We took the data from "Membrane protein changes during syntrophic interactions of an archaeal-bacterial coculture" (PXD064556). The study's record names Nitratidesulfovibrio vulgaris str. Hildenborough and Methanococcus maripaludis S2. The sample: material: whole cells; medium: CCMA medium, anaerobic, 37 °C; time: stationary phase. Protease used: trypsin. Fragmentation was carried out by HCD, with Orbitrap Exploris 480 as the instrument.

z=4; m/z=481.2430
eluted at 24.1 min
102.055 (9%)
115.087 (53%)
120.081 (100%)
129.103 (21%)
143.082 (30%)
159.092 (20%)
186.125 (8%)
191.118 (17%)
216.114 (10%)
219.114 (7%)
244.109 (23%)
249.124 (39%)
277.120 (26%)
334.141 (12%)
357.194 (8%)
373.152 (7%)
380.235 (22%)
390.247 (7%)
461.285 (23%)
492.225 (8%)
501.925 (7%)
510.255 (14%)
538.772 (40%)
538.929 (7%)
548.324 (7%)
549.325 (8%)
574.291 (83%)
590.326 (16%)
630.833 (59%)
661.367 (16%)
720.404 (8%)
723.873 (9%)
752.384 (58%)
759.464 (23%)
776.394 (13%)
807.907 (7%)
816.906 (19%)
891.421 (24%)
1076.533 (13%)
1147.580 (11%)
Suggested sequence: AAFEGWLAGKDDAEASRK 99%
Cleavages seen: 13 of 17
Peaks accounted for: 390.247 is y(3); 461.285 is y(4); 590.326 is y(5); 661.367 is y(6); 776.394 is y(7); 891.421 is y(8); 1076.533 is y(10); 538.772 is y(10)++; 1147.580 is y(11); 574.291 is y(11)++; 630.833 is y(12)++; 723.873 is y(13)++; 752.384 is y(14)++; 501.925 is y(14)+++; 816.906 is y(15)++; 143.082 is b(2); 129.103 is y(1)-H2O; 807.907 is y(15)-H2O++; 115.087 is a(2); 186.125 is int GK; 191.118 is int AF-CO; 216.114 is int GW-CO; 219.114 is int AF; 244.109 is int GW; 249.124 is int FE-CO; 277.120 is int FE; 334.141 is int FEG; 357.194 is int GWL; 373.152 is int EGW; 102.055 is imm(E); 120.081 is imm(F); 159.092 is imm(W)